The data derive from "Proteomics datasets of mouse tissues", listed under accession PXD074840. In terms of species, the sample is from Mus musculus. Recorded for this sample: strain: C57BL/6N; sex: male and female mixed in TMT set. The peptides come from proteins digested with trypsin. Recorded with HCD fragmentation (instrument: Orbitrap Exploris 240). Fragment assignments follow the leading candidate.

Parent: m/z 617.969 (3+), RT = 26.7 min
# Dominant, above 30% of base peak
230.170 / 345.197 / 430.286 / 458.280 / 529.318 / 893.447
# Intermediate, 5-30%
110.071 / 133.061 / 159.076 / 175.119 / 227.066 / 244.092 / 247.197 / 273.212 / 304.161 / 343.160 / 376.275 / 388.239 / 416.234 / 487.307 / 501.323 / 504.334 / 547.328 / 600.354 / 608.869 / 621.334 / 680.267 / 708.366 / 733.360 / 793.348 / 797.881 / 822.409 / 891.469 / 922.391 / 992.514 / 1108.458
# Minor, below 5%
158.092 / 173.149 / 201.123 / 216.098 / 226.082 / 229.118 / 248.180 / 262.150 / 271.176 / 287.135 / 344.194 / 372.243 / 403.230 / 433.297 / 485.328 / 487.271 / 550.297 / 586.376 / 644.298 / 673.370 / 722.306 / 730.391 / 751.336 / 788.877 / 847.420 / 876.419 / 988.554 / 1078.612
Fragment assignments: [(175.119, "y(1)"), (304.161, "y(2)"), (680.267, "y(5)"), (793.348, "y(6)"), (922.391, "y(7)"), (1108.458, "y(9)"), (733.360, "y(10)++"), (797.881, "y(11)++"), (847.420, "y(12)++"), (159.076, "b(2)"), (158.092, "y(1)-NH3"), (287.135, "y(2)-NH3"), (788.877, "y(11)-H2O++"), (621.334, "b(10)-H2O++"), (230.170, "cleaved tag")]
Candidate sequences:
* SAVEK(tmt)GEELSC(cam)EER (prob. 90%)
Elemental formula: C72[13C]4H127N20[15N]O30S | Matched intensity: 20% | Cleavages seen: 9 of 13 | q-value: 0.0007 | Taxon: Mus musculus | Precursor neutral mass: 1850.885 Da